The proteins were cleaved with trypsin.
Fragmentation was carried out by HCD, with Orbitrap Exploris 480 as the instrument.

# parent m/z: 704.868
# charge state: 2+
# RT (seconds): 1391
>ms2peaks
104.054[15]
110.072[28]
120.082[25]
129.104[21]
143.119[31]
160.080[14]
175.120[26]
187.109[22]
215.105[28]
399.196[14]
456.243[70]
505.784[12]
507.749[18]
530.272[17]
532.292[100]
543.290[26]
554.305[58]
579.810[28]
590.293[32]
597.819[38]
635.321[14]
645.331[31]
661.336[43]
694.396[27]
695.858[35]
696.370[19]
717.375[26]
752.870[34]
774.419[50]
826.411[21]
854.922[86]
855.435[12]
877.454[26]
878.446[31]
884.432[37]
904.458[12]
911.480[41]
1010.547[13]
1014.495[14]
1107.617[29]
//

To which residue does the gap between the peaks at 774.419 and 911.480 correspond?
A difference of 137.061 is observed; it matches histidine (H), residue mass 137.059.

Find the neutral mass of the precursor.
(m/z − 1.00728) × 2 = 1407.721 Da.

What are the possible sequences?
{"DVSPVHLEPPYR": "confident, 99%"}

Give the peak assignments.
532.292: y4 | 456.243: y7++ | 554.305: y9++ | 774.419: y6 | 661.336: y5 | 911.480: y7 | 597.819: y10++ | 695.858: precursor-H2O++ | 1107.617: y9 | 215.105: b2 | 110.072: Imm-H | 877.454: b8 | 175.120: y1 | 187.109: a2 | 399.196: b4 | 635.321: b6 | 1010.547: y8 | 505.784: y8++